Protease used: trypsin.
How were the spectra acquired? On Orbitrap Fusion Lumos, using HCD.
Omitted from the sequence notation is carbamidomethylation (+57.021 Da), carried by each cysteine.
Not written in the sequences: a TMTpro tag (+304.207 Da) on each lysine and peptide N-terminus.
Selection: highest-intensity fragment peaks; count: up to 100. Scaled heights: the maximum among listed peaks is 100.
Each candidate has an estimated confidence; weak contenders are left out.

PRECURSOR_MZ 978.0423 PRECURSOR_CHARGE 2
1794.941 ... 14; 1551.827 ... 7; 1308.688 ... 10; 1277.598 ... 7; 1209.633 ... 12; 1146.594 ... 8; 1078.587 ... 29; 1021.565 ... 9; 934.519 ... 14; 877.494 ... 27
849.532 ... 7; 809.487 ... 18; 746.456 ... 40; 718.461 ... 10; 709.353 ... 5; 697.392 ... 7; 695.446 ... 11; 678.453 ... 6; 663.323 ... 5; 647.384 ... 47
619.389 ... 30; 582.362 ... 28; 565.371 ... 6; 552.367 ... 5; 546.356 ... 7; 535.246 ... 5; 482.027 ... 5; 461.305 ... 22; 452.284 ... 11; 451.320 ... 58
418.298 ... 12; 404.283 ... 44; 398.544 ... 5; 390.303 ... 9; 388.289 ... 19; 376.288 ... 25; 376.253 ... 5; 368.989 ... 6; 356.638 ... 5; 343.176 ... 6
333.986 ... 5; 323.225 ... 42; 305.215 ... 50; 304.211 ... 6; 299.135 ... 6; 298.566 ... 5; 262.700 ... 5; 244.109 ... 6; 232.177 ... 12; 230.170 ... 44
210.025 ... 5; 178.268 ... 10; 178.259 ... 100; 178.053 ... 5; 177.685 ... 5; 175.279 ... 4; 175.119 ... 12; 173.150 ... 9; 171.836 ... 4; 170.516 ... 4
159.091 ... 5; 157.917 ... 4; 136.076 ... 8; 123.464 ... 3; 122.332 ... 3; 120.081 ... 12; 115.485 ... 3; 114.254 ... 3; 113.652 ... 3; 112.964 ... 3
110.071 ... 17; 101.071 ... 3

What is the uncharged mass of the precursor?
1954.070 Da, where the mass equals 2 times (m/z − 1.00728).

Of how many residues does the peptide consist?
12 residues in total.

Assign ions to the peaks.
y(1) (451.32) | tag ion (305.22) | b(3) (647.38) | b(1) (404.28) | b(4) (746.46) | a(3) (619.39) | y(7) (1078.59) | y(2) (582.36) | b(5) (877.49) | a(1) (376.29) | b(2) (461.31) | y(4) (809.49) | b(6) (934.52) | y(8) (1209.63) | y(3) (695.45) | a(4) (718.46) | y(9) (1308.69) | y(6) (1021.57) | b(8) (1146.59) | int GW (244.11) | int GWV (343.18) | immonium W (159.09)

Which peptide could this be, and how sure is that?
VGWVMGPDNIMK
Estimated confidence: very high, 99%